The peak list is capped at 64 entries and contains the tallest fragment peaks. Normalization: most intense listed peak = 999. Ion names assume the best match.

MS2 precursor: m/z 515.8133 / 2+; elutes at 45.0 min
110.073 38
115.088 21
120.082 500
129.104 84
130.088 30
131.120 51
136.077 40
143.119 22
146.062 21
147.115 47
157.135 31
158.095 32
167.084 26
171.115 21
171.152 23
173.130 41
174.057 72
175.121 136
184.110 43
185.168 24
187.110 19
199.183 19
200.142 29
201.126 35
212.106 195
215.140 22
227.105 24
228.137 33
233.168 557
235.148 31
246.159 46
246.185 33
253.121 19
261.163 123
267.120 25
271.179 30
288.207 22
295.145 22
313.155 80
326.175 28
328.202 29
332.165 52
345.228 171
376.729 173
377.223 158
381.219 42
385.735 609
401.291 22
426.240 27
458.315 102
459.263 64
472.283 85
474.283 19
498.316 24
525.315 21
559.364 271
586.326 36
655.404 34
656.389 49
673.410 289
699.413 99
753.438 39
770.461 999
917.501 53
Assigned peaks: y1 +R 175.121 | y2 +A 246.159 | y3 +V 345.228 | y4 +I 458.315 | y5 +T 559.364 | y6 +N 673.410 | y7 +P 770.461 | y7 2+ 385.735 | b2 +IF 261.163 | y1-NH3 158.095 | y3-NH3 328.202 | y5-H2O 2+ 271.179 | y6-H2O 655.404 | y7-NH3 753.438 | y7-H2O 2+ 376.729 | y7-NH3 2+ 377.223 | a2 233.168 | int. VA-CO 143.119 | int. VA 171.115 | int. PN-CO 184.110 | int. PN 212.106 | int. TI 215.140 | int. PNT-H2O 295.145 | int. PNT 313.155 | int. PNTI 426.240 | immonium F 120.082
ID: IFPNTIVAR
Posterior probability: 99%
Alternative assignments: none found
PTMs: none
Chemical formula: C48H79N13O12
Explained intensity: 77%
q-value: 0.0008
Source protein: Ribonuclease Z (rnz, A0AB35FX13)
Location: 293-301
Neutral mass: 1029.612 Da
Order not shown by the fragments: I1-F2

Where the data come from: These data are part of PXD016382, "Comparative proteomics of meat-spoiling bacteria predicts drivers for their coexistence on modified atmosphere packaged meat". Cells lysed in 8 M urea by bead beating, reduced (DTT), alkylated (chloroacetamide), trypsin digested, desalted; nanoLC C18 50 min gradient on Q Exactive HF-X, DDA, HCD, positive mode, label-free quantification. Sample conditions: material: bacterial cells; medium: meat simulation medium; time: exponential growth phase. Proteolytic enzyme: trypsin. Spectra were recorded on Q Exactive HF-X using HCD fragmentation.